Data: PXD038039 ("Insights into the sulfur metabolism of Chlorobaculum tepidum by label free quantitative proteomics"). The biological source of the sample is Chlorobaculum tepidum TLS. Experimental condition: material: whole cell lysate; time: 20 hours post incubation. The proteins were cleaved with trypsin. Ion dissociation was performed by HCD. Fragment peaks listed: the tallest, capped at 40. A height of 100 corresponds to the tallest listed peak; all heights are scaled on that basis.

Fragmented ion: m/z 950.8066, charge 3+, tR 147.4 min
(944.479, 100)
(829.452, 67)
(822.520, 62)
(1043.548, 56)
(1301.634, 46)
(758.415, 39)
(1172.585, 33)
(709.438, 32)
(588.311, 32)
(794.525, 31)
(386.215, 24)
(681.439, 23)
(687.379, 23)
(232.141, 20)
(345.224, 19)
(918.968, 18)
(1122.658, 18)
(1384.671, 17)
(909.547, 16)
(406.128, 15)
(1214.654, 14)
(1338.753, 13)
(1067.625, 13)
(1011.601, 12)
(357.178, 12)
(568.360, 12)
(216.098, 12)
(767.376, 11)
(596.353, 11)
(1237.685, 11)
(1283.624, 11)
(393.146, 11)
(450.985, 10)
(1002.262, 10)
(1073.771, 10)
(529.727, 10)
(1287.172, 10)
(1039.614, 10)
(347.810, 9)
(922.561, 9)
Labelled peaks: 944.479 y9 | 829.452 y8 | 822.520 b8 | 1043.548 y10 | 1301.634 y12 | 758.415 y7 | 1172.585 y11 | 709.438 b7 | 588.311 y5 | 794.525 a8 | 386.215 b4 | 681.439 a7 | 687.379 y6 | 232.141 y2 | 345.224 y3 | 1384.671 y13-CH4SO | 909.547 b9 | 406.128 int(M[+15.9949]EE) | 1214.654 b12 | 1067.625 b11 | 357.178 int(NEL) | 568.360 a6 | 596.353 b6 | 1237.685 b13-CH4SO | 1283.624 y12-H2O | 393.146 int(STGM[+15.9949])
Peptide call: ATGRPLIISTGM[+15.9949]STM[+15.9949]EEVDAAVNELGR (secure)
Monoisotopic mass: 2849.3899 Da
Mass error: +2.8 ppm
Share of listed intensity explained: 82%
Cleavages seen: 17 of 26
Species: Chlorobaculum tepidum
Observed mass: 2849.398 Da
Stretches of unproven order: A1-R4, P5-L6, T10-G11, S13-M15, N23-E24, G26-R27